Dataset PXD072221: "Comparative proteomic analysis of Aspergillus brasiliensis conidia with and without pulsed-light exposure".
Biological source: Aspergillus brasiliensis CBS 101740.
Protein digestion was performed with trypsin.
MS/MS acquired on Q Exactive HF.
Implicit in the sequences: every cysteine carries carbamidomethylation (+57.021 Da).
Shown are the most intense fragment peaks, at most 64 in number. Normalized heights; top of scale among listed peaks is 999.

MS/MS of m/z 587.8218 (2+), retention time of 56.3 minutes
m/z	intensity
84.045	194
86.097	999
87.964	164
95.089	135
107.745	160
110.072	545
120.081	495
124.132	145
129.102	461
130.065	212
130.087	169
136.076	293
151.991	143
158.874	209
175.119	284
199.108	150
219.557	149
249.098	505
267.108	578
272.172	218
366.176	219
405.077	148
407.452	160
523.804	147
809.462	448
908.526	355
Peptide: EHVFLFNLR
Confidence: fairly high, 90%
Alternative assignments: none close
Molecular formula: C56H83N15O13; Share of listed intensity explained: 60%; Bond coverage: 3 of 8; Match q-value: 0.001; Order taken from the database: E1-H2, F4-L8
Fragment ions:
84.05 imm. E-H2O
86.10 imm. L/I
110.07 imm. H
120.08 imm. F
175.12 y1+
249.10 b2-H2O+
267.11 b2+
366.18 b3+
809.46 y6+
908.53 y7+